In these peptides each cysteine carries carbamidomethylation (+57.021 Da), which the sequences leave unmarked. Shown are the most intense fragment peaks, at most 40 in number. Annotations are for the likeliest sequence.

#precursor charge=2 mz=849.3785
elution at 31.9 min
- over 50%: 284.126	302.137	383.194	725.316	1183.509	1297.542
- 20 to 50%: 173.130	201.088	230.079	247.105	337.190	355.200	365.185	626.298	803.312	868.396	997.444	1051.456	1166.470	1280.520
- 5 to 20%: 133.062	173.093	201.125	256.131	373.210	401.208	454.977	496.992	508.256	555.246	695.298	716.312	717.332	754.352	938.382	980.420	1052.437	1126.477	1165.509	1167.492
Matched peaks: y1 = 133.062 | a2 = 173.093 | internal-TV-CO = 173.130 | b2 = 201.088 | internal-TV = 201.125 | y2-NH3 = 230.079 | y2 = 247.105 | b3-H2O = 284.126 | b3 = 302.137 | a4 = 373.210 | b4-H2O = 383.194 | b4 = 401.208 | b6-NH3 = 555.246 | y5 = 626.298 | b14-H2O^2 = 717.332 | y7 = 754.352 | y8 = 868.396 | y9-NH3 = 980.420 | y9 = 997.444 | y10 = 1126.477 | y11-H2O = 1165.509 | y11-NH3 = 1166.470 | y11 = 1183.509 | y12-NH3 = 1280.520 | y12 = 1297.542
Match: EATVNGEENGAHEINN (0.99)
Molecular formula: C67H104N22O30
Theoretical neutral mass: 1696.7289 Da
Mass error: +8.0 ppm
Bond coverage: 11 of 15
From protein: F-box-like/WD repeat-containing protein TBL1Y (TBL1Y, Q9BQ87)
Position in protein: 139-154
Order not fixed by the main ion series: E1-A2, G10-A11, H12-I14

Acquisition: Biological source: Homo sapiens. Fragmentation was done with HCD.